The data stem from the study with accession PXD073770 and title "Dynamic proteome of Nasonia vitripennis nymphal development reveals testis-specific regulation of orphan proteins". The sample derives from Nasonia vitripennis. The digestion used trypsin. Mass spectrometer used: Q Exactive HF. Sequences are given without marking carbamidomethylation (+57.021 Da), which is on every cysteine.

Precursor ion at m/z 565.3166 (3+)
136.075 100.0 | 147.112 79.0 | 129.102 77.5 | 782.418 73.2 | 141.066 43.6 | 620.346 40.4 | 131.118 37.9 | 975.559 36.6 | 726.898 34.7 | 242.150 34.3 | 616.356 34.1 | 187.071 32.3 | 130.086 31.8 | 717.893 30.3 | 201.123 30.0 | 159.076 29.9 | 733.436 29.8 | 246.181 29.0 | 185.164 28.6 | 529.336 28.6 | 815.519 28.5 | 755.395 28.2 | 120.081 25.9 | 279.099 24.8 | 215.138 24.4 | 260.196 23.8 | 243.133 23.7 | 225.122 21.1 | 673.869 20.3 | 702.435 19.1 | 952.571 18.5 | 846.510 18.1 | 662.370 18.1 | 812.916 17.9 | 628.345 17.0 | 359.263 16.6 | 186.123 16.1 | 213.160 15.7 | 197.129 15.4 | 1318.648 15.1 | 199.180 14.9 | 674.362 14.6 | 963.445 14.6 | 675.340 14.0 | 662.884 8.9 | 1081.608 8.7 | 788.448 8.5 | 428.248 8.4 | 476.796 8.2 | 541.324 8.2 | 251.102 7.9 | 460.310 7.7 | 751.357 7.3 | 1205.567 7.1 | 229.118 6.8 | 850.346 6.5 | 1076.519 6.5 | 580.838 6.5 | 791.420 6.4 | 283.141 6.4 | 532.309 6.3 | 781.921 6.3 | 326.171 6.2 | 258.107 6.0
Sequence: IQELEEHIETLLVK [99%]
Molecular formula: C76H128N18O25
Theoretical neutral mass: 1692.9298 Da
Bonds covered: 9 of 13
Protein: Paramyosin (100114679, A0A7M7H8N9)
Location: 325-338
Measured neutral mass: 1692.928 Da
Residues whose order the peaks leave open: I1-Q2, L4-E5, E9-L11
Fragment ions: 147.112 -> y1, 246.181 -> y2, 359.263 -> y3, 702.435 -> y6, 815.519 -> y7, 952.571 -> y8, 476.796 -> y8 2+, 1081.608 -> y9, 541.324 -> y9 2+, 662.370 -> y11 2+, 726.898 -> y12 2+, 242.150 -> b2, 129.102 -> y1-H2O, 130.086 -> y1-NH3, 532.309 -> y9-H2O 2+, 717.893 -> y12-H2O 2+, 781.921 -> y13-H2O 2+, 782.418 -> y13-NH3 2+, 225.122 -> b2-NH3, 1205.567 -> b10-NH3, 1318.648 -> b11-NH3